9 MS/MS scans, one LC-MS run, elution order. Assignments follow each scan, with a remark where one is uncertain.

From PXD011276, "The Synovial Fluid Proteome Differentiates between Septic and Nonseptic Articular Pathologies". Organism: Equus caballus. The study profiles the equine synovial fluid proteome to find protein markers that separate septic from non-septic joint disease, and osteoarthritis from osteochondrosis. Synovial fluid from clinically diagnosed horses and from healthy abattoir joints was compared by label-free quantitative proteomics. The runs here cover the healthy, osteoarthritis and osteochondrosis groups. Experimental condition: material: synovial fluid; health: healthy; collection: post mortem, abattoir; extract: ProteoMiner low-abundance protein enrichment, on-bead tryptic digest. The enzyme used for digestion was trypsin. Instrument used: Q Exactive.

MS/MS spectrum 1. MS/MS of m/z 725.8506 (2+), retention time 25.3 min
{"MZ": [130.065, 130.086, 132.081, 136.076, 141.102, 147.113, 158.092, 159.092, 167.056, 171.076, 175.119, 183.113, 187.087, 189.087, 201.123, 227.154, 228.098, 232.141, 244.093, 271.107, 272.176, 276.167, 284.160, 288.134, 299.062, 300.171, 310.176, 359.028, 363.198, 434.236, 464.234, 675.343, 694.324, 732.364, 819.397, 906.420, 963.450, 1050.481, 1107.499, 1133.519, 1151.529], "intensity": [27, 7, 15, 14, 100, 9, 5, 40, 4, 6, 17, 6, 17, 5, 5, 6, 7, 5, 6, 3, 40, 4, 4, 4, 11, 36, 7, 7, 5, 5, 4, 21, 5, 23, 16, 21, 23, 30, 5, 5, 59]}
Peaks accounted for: 175.119 is y1 +R, 276.167 is y2 +T, 363.198 is y3 +S, 434.236 is y4 +A, 675.343 is y7 +PGS, 732.364 is y8 +G, 819.397 is y9 +S, 906.420 is y10 +S, 963.450 is y11 +G, 1050.481 is y12 +S, 1151.529 is y13 +T, 300.171 is b2 +IW, 158.092 is y1-NH3, 1133.519 is y13-H2O, 272.176 is a2, 171.076 is int TS-H2O, 189.087 is int TS, 288.134 is int WT, 159.092 is imm(W)
Ranked matches:
* IWTSGSSGPGSASTR, 0.99
Calculated monoisotopic mass: 1449.6848 Da | Residues whose order the peaks leave open: I1-W2, P9-S11

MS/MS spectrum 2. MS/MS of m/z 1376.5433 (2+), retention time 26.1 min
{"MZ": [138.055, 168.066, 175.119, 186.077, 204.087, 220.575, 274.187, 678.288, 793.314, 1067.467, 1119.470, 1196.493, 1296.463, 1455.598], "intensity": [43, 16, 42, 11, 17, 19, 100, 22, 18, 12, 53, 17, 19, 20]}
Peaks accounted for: 175.119 is y1 +R, 274.187 is y2 +V, 678.288 is y5 +C[+57.0215]ED, 793.314 is y6 +D, 1296.463 is y11, 1067.467 is b9, 1455.598 is b12 +C[+57.0215]LD
Ranked matches:
* HLVC[+57.0215]NGDRDC[+57.0215]LDGSDEDDC[+57.0215]EDVR via the M+1 peak, 0.90
Calculated monoisotopic mass: 2750.0603 Da | Species: Equus caballus | Residues whose order the peaks leave open: H1-D9, C10-D12, G13-D17, C19-D21

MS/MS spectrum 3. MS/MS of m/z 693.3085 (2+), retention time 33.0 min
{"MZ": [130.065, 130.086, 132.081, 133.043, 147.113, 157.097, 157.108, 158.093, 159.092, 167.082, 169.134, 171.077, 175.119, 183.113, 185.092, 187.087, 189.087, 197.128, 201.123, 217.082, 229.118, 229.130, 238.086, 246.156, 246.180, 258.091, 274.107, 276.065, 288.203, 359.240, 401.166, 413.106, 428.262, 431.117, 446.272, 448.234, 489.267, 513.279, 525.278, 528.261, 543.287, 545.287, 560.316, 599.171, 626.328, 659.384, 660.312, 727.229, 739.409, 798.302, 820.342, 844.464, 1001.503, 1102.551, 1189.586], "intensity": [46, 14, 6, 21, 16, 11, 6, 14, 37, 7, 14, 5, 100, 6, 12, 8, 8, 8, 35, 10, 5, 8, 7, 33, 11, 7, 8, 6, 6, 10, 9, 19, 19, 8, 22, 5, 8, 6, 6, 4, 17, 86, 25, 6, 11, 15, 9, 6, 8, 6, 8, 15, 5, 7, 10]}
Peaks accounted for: 175.119 is y1 +R, 246.156 is y2 +A, 359.240 is y3 +L, 446.272 is y4 +S, 560.316 is y5 +N, 659.384 is y6 +V, 844.464 is y8 +GQ, 413.106 is b3 +D[+23.9581]IC[+57.0215], 599.171 is b5 +EG, 727.229 is b6 +Q, 157.108 is y1-H2O, 158.093 is y1-NH3, 229.130 is y2-NH3, 428.262 is y4-H2O, 543.287 is y5-NH3, 133.043 is imm(C(cam))
Ranked matches:
* DIC[+57.0215]EGQVNSLAR, carrying an aluminium ion in place of three protons (+23.958 Da) at an undetermined site, 0.90
Species: Equus caballus

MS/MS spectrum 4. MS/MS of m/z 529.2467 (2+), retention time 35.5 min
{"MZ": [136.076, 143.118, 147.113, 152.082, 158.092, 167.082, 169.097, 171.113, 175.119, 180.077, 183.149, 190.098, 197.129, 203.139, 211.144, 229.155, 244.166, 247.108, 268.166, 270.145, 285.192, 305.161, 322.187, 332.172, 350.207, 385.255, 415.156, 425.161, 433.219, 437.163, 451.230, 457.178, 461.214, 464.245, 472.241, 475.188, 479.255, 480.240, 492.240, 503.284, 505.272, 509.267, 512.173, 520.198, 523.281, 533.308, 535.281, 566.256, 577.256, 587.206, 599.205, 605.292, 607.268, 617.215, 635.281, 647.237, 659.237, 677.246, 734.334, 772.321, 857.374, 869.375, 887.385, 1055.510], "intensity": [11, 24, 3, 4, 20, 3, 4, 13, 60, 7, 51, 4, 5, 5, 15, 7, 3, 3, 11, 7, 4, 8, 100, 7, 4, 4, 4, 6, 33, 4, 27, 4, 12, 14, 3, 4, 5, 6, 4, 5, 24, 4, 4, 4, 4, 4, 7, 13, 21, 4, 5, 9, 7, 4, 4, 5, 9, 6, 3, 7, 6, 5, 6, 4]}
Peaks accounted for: none
Ranked matches: unknown

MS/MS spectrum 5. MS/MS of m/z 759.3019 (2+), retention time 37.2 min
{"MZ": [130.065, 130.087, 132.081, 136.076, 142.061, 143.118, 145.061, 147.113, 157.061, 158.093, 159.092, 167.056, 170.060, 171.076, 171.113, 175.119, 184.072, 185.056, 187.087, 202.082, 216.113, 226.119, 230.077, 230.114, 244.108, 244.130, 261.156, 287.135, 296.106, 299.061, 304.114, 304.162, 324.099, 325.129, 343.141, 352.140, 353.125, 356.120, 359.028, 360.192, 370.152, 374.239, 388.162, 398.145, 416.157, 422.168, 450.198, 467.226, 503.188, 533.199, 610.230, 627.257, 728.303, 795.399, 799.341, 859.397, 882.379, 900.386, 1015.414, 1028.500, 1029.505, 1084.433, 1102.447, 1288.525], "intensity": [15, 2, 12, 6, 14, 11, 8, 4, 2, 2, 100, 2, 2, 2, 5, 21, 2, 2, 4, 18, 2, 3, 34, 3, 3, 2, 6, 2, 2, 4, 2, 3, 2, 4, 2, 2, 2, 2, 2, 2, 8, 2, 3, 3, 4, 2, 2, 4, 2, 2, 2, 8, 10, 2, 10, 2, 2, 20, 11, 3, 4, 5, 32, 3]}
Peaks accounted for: 175.119 is y1 +R, 304.162 is y2 +E, 467.226 is y3 +Y, 627.257 is y4 +C[+57.0215], 728.303 is y5 +T, 799.341 is y6 +A, 900.386 is y7 +T, 1015.414 is y8 +D, 1102.447 is y9 +S, 1288.525 is y10 +W, 230.077 is b2 +[+57.0215]-DG, 416.157 is b3 +W, 503.188 is b4 +S, 158.093 is y1-NH3, 287.135 is y2-NH3, 450.198 is y3-NH3, 610.230 is y4-NH3, 882.379 is y7-H2O, 1084.433 is y9-H2O, 398.145 is b3-H2O, 145.061 is a1, 202.082 is a2, 388.162 is a3, 216.113 is int GW-CO, 244.108 is int GW, 296.106 is int C[+57.0215]Y-CO, 304.114 is int SDT, 324.099 is int C[+57.0215]Y, 136.076 is imm(Y), 159.092 is imm(W)
Ranked matches:
* [+57.0215]-DGWSDTATC[+57.0215]YER, 0.70

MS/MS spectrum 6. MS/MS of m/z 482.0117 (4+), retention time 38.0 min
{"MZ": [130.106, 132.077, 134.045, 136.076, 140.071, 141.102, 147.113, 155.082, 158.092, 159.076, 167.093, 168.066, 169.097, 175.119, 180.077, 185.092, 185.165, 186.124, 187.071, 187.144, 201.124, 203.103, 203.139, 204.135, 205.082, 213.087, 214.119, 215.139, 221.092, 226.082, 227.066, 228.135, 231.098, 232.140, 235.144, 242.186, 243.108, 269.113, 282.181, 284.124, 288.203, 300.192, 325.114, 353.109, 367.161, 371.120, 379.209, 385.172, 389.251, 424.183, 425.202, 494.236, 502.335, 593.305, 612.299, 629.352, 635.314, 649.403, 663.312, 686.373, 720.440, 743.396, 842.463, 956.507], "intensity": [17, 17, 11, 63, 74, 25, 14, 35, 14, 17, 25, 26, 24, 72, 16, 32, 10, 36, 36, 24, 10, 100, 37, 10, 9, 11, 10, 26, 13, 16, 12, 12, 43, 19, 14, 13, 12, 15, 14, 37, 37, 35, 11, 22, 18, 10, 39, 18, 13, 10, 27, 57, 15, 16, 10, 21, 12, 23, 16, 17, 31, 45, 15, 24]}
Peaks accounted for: 175.119 is y1 +R, 288.203 is y2 +L, 629.352 is y4 +FH[+57.0215], 743.396 is y5 +N, 842.463 is y6 +V, 956.507 is y7 +N, 231.098 is b2 +TE, 158.092 is y1-NH3, 213.087 is b2-H2O, 203.103 is a2, 284.124 is int PGE, 385.172 is int PGET, 612.299 is int PGETLN
Ranked matches:
* TELKPGETLNVNFH[+57.0215]LR, 0.40

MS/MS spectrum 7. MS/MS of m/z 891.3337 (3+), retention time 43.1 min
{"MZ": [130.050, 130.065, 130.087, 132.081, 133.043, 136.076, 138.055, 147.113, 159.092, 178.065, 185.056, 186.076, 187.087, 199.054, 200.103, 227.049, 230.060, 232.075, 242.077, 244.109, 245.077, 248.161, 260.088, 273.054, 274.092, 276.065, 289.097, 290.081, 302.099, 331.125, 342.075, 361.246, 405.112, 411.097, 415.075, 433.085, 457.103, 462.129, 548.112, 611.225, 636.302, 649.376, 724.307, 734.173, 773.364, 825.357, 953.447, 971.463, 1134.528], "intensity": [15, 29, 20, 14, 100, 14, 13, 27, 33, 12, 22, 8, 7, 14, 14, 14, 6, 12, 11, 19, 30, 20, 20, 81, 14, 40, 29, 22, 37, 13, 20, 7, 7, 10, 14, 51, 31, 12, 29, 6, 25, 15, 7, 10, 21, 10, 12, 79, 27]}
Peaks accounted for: 147.113 is y1 +K, 248.161 is y2 +T, 361.246 is y3 +L, 636.302 is y5 +C[+57.0215]D, 773.364 is y6 +H, 971.463 is y8 +PT, 1134.528 is y9 +Y, 273.054 is b2 +C[+39.9949]E, 433.085 is b3 +C[+57.0215], 548.112 is b4 +D, 734.173 is b6 +EG, 130.087 is y1-NH3, 953.447 is y8-H2O, 415.075 is b3-H2O, 232.075 is int AC[+57.0215], 242.077 is int SGD-H2O, 244.109 is int GW, 245.077 is int DE, 260.088 is int SGD, 276.065 is int C[+57.0215]D, 289.097 is int C[+57.0215]Q, 290.081 is int EC[+57.0215], 302.099 is int DEG, 331.125 is int SGDA, 462.129 is int C[+57.0215]DEG, 611.225 is int PTHC[+57.0215]D, 724.307 is int PTHC[+57.0215]DL, 133.043 is imm(C(cam)), 136.076 is imm(Y), 159.092 is imm(W)
Ranked matches:
* C[+39.9949]EC[+57.0215]DEGWSGDAC[+57.0215]QYPTHC[+57.0215]DLTK, 0.75

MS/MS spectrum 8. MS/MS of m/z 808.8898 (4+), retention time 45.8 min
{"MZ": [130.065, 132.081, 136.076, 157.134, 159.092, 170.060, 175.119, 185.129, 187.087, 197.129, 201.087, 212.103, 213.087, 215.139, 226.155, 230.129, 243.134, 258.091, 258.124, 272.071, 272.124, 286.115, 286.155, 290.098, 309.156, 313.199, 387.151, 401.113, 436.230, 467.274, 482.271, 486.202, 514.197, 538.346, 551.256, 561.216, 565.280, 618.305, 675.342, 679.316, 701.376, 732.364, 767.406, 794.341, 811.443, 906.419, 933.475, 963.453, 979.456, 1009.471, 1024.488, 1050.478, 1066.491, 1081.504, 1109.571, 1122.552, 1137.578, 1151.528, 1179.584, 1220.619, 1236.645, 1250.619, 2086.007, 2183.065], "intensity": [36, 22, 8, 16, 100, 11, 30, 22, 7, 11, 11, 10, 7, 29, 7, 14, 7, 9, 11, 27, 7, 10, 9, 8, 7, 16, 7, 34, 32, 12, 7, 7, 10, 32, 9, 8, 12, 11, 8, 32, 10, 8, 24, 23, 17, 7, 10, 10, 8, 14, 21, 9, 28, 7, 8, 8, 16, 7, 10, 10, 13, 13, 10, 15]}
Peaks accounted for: 175.119 is y1 +R, 436.230 is y3 +FN, 551.256 is y4 +D, 679.316 is y5 +Q, 794.341 is y6 +D, 979.456 is y7 +K[+57.0215], 1066.491 is y8 +S, 1179.584 is y9 +L, 1250.619 is y10 +A, 185.129 is b2 +LA, 767.406 is b8, 1024.488 is b10 +PC[+57.0215], 1137.578 is b11 +L, 1236.645 is b12 +V, 157.134 is a2, 1109.571 is a11, 201.087 is int AE, 230.129 is int WA-CO, 258.091 is int PC[+57.0215], 258.124 is int WA, 272.124 is int AEA, 286.155 is int VW, 290.098 is int SSD, 387.151 is int DAEA, 159.092 is imm(W)
Ranked matches:
* LAVTTHGSPC[+57.0215]LVWASSDAEALSK[+57.0215]DQDFNR, 0.70

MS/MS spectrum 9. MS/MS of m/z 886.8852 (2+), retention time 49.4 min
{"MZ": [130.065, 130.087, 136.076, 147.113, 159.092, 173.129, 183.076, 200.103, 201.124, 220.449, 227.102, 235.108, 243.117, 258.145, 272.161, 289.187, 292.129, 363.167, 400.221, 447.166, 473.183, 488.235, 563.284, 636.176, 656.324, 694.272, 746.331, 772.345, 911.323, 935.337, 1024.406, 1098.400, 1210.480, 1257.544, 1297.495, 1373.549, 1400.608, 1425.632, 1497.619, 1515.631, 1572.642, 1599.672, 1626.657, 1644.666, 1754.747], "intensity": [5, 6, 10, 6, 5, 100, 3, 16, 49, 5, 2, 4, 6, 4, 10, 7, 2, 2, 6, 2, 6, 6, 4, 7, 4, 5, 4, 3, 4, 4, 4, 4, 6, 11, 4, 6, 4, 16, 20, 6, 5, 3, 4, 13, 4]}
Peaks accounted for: 147.113 is y1 +K, 694.272 is y6, 911.323 is y8 +GC[+57.0215], 1024.406 is y9 +L, 1210.480 is y10 +W, 1373.549 is y11 +Y, 1572.642 is y13 +AQ, 201.124 is b2 +SI, 272.161 is b3 +A, 400.221 is b4 +Q, 563.284 is b5 +Y, 1497.619 is b13, 1626.657 is b14 +E, 130.087 is y1-NH3, 258.145 is y2-H2O, 447.166 is y8-H2O^2, 173.129 is a2, 200.103 is int AQ, 292.129 is int QY, 363.167 is int AQY, 136.076 is imm(Y), 159.092 is imm(W)
Ranked matches:
* SIAQYWLGC[+57.0215]PAPDEK plus a calcium ion in place of two protons (+37.947 Da), site not determined, 0.90
Species: Equus caballus